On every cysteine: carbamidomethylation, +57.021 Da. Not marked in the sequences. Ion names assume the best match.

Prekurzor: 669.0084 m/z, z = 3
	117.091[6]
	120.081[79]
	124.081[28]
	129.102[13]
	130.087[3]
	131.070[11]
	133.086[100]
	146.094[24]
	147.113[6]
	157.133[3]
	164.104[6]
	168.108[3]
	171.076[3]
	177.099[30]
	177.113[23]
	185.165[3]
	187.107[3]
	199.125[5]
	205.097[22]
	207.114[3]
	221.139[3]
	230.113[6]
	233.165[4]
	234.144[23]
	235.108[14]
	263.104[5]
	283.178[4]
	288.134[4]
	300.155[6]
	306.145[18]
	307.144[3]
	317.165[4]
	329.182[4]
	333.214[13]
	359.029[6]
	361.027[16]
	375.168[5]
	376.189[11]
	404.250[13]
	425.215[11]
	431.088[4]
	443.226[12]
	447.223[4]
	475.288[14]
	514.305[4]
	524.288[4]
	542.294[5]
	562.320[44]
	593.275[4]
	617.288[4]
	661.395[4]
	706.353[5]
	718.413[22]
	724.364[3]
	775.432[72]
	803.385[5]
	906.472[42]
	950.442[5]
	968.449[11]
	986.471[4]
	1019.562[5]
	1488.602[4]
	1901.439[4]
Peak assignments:
y1 147.113
y2 234.144
y3 333.214
y4 404.250
y5 475.288
y6 562.320
y7 661.395
y8 718.413
y9 775.432
y10 906.472
y11 1019.562
b2 205.097
b3 306.145
b7 724.364
b9 986.471
y1-H2O 129.102
y1-NH3 130.087
b3-H2O 288.134
b4-H2O 375.168
b6-H2O 593.275
b7-H2O 706.353
b9-H2O 968.449
internal VS 187.107
internal SF-CO 207.114
internal SAA 230.113
internal SF 235.108
internal DF 263.104
internal AID 300.155
internal VSAA 329.182
internal IDF 376.189
internal FAID 447.223
imm(F) 120.081
Proposed peptide: GFTSFAIDFLMGGVSAAVSK
Est. probability: 0.99
Next best: nothing close
Elemental formula: C92H141N21O27S
Calculated monoisotopic mass: 2004.0026 Da
Mass error: +0.4 ppm
Explained intensity: 58%
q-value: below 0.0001
Organism: Solanum lycopersicum
Measured neutral mass: 2004.003 Da
Order not fixed by the main ion series: G1-F2, S4-I7, D8-F9

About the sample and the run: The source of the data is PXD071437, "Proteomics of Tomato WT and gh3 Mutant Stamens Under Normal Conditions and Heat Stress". Sample source (organism): Solanum lycopersicum. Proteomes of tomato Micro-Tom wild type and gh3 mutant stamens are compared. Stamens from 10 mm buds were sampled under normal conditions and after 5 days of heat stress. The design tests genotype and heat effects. Recorded for this sample: strain: Micro-Tom; material: stamens from 10 mm floral buds. Proteolysis was carried out with trypsin. Instrument for these spectra: Q Exactive.